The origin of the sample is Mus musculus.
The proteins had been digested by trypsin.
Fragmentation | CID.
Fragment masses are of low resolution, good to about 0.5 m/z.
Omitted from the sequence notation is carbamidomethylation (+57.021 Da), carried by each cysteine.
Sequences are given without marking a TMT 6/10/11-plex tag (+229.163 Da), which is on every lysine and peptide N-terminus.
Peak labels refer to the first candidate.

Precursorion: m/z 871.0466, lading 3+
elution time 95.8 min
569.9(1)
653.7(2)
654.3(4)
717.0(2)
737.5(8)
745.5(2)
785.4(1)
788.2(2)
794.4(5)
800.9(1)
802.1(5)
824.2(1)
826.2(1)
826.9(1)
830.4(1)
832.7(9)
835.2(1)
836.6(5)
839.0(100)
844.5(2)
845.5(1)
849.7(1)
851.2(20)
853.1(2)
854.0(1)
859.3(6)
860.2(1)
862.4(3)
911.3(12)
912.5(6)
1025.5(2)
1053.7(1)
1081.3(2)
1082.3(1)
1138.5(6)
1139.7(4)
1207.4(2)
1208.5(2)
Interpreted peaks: 911.3 [y9], 653.7 [y13++], 737.5 [y14++], 1025.5 [b7], 1138.5 [b8], 851.2 [y16++ or b13++]
Likeliest peptide: DTTSFEDIS[Phospho]PQGISDDSSTGSR
Posterior probability: 0.90
Elemental formula: C100[13C]4H165N27[15N]O48P
Monoisotopic mass: 2610.1173 Da
Precursor mass error: +0.2 ppm
Matched intensity: 22%
Cleavages seen: 4 of 21
Precursor neutral mass: 2610.118 Da